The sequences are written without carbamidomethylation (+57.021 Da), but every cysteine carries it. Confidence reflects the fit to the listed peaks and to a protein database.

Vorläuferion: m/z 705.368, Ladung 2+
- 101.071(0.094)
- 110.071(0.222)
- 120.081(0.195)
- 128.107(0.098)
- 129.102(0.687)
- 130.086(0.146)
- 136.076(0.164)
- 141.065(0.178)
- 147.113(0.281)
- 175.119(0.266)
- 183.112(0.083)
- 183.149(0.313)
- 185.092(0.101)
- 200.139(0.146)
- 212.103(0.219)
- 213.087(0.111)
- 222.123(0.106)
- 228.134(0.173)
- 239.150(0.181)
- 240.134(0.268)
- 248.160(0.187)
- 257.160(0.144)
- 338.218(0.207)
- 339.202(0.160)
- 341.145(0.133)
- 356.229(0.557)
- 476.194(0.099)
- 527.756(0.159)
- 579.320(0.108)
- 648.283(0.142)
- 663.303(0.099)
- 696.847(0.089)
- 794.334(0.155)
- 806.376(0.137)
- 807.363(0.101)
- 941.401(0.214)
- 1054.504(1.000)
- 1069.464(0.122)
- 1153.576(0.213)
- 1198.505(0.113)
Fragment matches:
- imm Q, 101.071
- imm F, 120.081
- y1-18, 129.102
- y1-17, 130.086
- y1, 147.113
- internal QV-28, 200.139
- internal QV, 228.134
- b2-18, 239.150
- b2-17, 240.134
- y2, 248.160
- b2, 257.160
- b3-18, 338.218
- b3-17, 339.202
- b3, 356.229
- internal PCFA, 476.194
- y9^2, 527.756
- y5, 579.320
- prec-17^2, 696.847
- y9, 1054.504
- y10, 1153.576
Proposed sequence: KQVPCFASMLTK, fairly confident
Mods: only the fixed ones
Monoisotopic mass: 1408.7207 Da
Share of listed intensity explained: 62%
Backbone bonds with an ion: 5 of 11
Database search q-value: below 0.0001
Observed mass: 1408.721 Da

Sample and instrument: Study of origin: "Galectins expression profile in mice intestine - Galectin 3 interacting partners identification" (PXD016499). Sample species: Mus musculus. Experimental condition: strain: C57BL/6; material: jejunum enterocytes. The proteins had been digested by trypsin. Fragmented using HCD.